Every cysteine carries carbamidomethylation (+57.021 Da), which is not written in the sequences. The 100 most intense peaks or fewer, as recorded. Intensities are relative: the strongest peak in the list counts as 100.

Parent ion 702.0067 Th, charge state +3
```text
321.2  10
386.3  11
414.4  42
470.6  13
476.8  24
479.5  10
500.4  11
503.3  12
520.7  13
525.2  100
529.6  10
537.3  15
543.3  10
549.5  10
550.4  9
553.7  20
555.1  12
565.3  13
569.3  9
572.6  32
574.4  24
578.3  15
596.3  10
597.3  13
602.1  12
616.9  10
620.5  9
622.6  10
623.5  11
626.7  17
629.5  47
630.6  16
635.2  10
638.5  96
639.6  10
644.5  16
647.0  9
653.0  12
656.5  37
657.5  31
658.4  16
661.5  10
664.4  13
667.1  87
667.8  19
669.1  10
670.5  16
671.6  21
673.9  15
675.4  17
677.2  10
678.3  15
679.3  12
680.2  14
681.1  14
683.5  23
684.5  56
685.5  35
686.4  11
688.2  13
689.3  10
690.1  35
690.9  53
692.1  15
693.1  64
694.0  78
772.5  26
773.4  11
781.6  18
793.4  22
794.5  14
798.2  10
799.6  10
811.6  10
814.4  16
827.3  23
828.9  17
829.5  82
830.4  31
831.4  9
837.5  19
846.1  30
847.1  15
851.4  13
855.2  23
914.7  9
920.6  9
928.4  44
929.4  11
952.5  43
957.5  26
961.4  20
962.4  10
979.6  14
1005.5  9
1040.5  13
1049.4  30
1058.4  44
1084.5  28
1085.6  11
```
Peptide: KESAM(+15.99)TEPAWQGAGTEPGLK
Estimated confidence: very strong
Theoretical neutral mass: 2102.9943 Da
Mass error: +1.9 ppm
Share of listed intensity explained: 30%
Backbone bonds with an ion: 9 of 19
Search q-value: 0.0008
Order not fixed by the main ion series: K1-T6, P8-A9, A13-G14, P17-K20
Fragment assignments: y4 = 414.4; y5 = 543.3; y6 = 644.5; y8 = 772.5; y9 = 829.5; y10 = 957.5; y10 2+ = 479.5; y11 2+ = 572.6; y13 2+ = 656.5; b6 = 664.4; b7 = 793.4; b9 = 961.4; b10 2+ = 574.4; b11 2+ = 638.5; b12 2+ = 667.1; b15 2+ = 781.6; b16 2+ = 846.1; b19 2+ or y19-H2O 2+ = 979.6; y8 iso1 = 773.4; b7 iso1 = 794.5; y9 iso1 = 830.4; b9 iso1 = 962.4

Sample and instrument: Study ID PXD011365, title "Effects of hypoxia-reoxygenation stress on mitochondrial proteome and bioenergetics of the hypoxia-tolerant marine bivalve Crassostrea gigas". The sample material stems from Magallana gigas. Sample conditions: material: gill mitochondria; extract: phosphoprotein-enriched mitochondrial proteins. Proteolysis was carried out with trypsin. Fragment masses are of low resolution, good to about 0.5 m/z.